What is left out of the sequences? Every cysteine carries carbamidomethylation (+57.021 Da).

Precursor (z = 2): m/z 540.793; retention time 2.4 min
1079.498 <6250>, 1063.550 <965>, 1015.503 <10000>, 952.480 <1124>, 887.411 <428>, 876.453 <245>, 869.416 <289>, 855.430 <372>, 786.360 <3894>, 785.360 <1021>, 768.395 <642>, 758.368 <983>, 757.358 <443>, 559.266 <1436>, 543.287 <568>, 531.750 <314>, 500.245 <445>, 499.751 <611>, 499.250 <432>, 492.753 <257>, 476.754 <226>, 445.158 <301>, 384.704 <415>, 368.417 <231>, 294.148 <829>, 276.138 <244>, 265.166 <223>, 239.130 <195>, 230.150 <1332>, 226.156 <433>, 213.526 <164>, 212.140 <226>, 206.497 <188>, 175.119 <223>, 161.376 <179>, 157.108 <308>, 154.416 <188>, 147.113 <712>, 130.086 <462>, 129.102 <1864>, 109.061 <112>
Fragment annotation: 175.119 y1 | 543.287 y5 | 768.395 y7 | 384.704 y7 2+ | 855.430 y8 | 952.480 y9 | 476.754 y9 2+ | 226.156 b2 | 157.108 y1-H2O
Proposed peptides: {"KPSPQPSSPR": 0.90}
Modified residues: none | Elemental formula: C46H77N15O15 | Explained intensity: 11% | Observed mass: 1079.571 Da | Order not shown by the fragments: P4-Q5, P6-P9

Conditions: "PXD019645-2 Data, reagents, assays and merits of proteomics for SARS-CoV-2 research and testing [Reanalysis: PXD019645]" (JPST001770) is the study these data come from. Protease for the digest: trypsin. Instrument used: Orbitrap Fusion Lumos.